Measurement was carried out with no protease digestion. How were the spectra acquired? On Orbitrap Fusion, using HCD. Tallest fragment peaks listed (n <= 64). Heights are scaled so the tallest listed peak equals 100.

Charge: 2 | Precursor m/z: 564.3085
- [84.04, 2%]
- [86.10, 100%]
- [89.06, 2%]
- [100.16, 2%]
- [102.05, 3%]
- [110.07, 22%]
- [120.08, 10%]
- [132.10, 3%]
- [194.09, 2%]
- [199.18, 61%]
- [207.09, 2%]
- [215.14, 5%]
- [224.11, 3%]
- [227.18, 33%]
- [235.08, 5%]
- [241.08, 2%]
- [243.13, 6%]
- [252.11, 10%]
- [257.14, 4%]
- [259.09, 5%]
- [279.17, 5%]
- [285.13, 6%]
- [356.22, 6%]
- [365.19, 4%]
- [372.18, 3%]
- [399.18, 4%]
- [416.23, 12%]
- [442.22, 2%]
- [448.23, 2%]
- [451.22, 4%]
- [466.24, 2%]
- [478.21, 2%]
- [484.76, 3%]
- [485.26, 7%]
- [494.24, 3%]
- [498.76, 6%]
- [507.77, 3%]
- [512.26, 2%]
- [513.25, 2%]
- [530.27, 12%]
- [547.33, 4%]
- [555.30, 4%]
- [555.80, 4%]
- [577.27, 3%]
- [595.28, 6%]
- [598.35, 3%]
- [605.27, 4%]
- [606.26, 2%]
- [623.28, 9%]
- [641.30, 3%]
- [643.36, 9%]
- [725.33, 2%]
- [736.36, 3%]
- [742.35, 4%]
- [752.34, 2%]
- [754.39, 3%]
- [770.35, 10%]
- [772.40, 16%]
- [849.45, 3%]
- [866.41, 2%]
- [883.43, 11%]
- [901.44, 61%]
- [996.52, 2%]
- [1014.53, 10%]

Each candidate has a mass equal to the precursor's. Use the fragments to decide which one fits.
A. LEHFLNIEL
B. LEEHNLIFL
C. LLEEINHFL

C fits best. The number of matched b and y ions is 7 for A, 11 for B and 17 for C.

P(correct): 99%
Annotation: 84.04 is imm E-H2O, 86.10 is imm L/I, 102.05 is imm E, 110.07 is imm H, 120.08 is imm F, 132.10 is y1, 199.18 is a2, 215.14 is internal LE-CO, 224.11 is internal NH-CO, 227.18 is b2, 241.08 is internal EE-H2O, 243.13 is internal LE, 252.11 is internal NH, 257.14 is internal HF-CO, 259.09 is internal EE, 279.17 is y2, 285.13 is internal HF, 356.22 is b3, 365.19 is internal INH, 372.18 is internal LEE, 399.18 is internal NHF, 416.23 is y3, 442.22 is y7-H2O(2+), 451.22 is y7(2+), 485.26 is b4, 494.24 is internal EINH, 498.76 is b8(2+), 507.77 is y8(2+), 512.26 is y4-H2O, 513.25 is y4-NH3, 530.27 is y4, 555.30 is precursor-H2O(2+), 555.80 is precursor-NH3(2+), 598.35 is b5, 643.36 is y5, 754.39 is y6-H2O, 772.40 is y6, 849.45 is b7, 883.43 is y7-H2O, 901.44 is y7, 996.52 is b8, 1014.53 is y8